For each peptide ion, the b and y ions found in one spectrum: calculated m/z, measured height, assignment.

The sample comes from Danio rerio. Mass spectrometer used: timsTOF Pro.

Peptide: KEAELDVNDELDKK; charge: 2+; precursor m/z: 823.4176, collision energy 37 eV
275.2078  87.50 [y2]
329.1819  50.00 [b3]
458.2245  100.00 [b4]
503.3188  29.69 [y4]
571.3086  54.69 [b5]
632.3614  48.44 [y5]
686.3356  62.50 [b6]
747.3883  40.62 [y6]
785.4039  50.00 [b7]
861.4312  35.94 [y7]
960.4996  43.75 [y8]
1014.4738  14.06 [b9]
1075.5266  15.62 [y9]
1143.5165  15.62 [b10]
1188.6107  28.12 [y10]
1371.6274  14.06 [b12]

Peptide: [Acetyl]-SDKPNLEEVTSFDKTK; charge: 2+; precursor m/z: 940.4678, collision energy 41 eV
248.1605  18.18 [y2]
373.1718  76.51 [b3]
376.2554  100.00 [y3]
470.2245  46.22 [b4]
491.2824  39.40 [y4]
584.2675  38.65 [b5]
638.3508  43.19 [y5]
697.3515  42.43 [b6]
725.3828  49.24 [y6]
826.3941  9.09 [b7]
826.4305  66.65 [y7]
925.4989  31.05 [y8]
955.4367  50.78 [b8]
1054.5051  20.46 [b9]
1054.5415  37.89 [y9]
1155.5529  16.66 [b10]
1183.5841  34.08 [y10]
1242.5848  31.81 [b11]
1296.6682  16.66 [y11]
1389.6532  31.81 [b12]
1410.7111  34.08 [y12]
1504.6802  6.82 [b13]
1507.7639  32.57 [y13]
1632.7751  14.39 [b14]

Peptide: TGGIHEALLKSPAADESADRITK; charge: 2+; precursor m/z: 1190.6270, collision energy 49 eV
329.1819  52.78 [b4]
466.2408  80.57 [b5]
517.3456  100.00 [y4]
595.2834  84.72 [b6]
666.3206  100.00 [b7]
779.4046  50.00 [b8]
790.4418  84.72 [y7]
892.4887  98.63 [b9]
919.4843  34.72 [y8]
1020.5837  29.17 [b10]
1034.5112  13.89 [y9]
1107.6157  12.50 [b11]
1273.6383  12.50 [y12]
1275.7056  13.89 [b13]
1360.6703  45.83 [y13]
1488.7653  22.22 [y14]

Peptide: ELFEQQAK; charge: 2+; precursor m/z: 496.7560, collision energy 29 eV
218.1499  48.24 [y2]
243.1339  42.36 [b2]
346.2085  56.49 [y3]
474.2671  100.00 [y4]
603.3097  47.07 [y5]
750.3781  11.77 [y6]
863.4622  87.06 [y7]

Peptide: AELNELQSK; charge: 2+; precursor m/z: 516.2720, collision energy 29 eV
362.2034  23.23 [y3]
428.2140  30.30 [b4]
475.2875  38.38 [y4]
604.3301  85.84 [y5]
670.3406  61.62 [b6]
718.3730  100.00 [y6]
831.4570  41.41 [y7]
960.4996  51.51 [y8]